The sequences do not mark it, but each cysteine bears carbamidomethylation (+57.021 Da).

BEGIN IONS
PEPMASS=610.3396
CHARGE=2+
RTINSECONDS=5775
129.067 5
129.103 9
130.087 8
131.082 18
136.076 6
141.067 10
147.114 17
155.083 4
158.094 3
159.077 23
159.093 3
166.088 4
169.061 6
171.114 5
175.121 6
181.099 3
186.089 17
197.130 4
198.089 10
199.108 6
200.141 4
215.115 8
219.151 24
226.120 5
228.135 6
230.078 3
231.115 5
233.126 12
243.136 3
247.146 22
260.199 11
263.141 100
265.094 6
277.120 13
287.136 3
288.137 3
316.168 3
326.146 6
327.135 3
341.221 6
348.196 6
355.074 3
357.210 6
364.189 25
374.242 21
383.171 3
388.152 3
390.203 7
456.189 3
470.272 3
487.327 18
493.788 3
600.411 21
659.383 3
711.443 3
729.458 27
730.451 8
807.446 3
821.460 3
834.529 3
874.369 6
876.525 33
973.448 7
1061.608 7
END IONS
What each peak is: y1 +K 147.114, y2 +L 260.199, y3 +N 374.242, y4 +L 487.327, y5 +L 600.411, y6 +E 729.458, y7 +F 876.525, y9 +GQ 1061.608, b2 +GT 159.077, y1-H2O 129.103, y1-NH3 130.087, y6-H2O 711.443, y8-H2O^2 493.788, b2-H2O 141.067, b3-H2O 198.089, b4-H2O 326.146, b4-NH3 327.135, a2 131.082, internal TGQ 287.136, internal LLN 341.221, internal FEL 390.203
Interpretation: GTGQFELLNLK (prob. 99%)
Formula: C55H90N14O17 | Theoretical neutral mass: 1218.6608 Da | Error: +3.1 ppm | Explained intensity: 42% | Bond coverage: 8 of 10 | Species: Bombyx mori | Measured neutral mass: 1218.665 Da

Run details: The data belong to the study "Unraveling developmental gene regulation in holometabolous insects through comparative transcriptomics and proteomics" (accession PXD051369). The sample analysed here came from Bombyx mori. The sample: material: whole animal; time: egg, freshly laid (white); stage: egg. Protease used: trypsin. Fragmentation was carried out by HCD, with Orbitrap Exploris 480 as the instrument.